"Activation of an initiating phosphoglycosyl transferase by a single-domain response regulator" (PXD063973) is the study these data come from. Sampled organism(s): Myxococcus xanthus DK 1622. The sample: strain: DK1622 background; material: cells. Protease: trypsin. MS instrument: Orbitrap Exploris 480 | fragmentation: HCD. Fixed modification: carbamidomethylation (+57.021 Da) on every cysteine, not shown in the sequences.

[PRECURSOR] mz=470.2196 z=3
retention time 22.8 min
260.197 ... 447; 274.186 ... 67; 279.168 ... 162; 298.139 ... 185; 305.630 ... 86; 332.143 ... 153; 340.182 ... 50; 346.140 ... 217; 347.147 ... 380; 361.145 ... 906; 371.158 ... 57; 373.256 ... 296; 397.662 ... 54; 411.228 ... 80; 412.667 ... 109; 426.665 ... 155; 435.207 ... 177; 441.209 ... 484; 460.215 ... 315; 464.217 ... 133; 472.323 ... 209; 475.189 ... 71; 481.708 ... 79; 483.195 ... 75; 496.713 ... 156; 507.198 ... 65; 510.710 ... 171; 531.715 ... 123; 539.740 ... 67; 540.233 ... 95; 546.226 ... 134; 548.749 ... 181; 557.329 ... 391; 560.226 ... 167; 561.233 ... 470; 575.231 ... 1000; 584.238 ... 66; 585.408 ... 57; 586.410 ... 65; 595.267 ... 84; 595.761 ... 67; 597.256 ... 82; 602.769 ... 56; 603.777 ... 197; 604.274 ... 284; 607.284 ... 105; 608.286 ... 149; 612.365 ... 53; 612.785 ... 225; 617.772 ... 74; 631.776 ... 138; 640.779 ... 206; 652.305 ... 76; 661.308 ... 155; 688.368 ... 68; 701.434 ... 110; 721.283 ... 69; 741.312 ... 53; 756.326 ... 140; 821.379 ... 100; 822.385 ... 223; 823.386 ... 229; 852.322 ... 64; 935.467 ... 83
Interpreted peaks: 260.20 is y2, 557.33 is y5, 279.17 is y5++, 688.37 is y6, 548.75 is y10++, 612.79 is y11++, 661.31 is y12++, 441.21 is y12+++, 721.28 is b7, 852.32 is b8, 603.78 is y11-H2O++, 604.27 is y11-NH3++, 652.31 is y12-H2O++, 464.22 is precursor-H2O+++, 298.14 is internal PAE
Peptide call: SPQLAGEMPAELK plus a calcium ion in place of two protons (+37.947 Da), site not determined
Probability correct: 90%
Taxon: Myxococcus xanthus
Observed mass: 1407.637 Da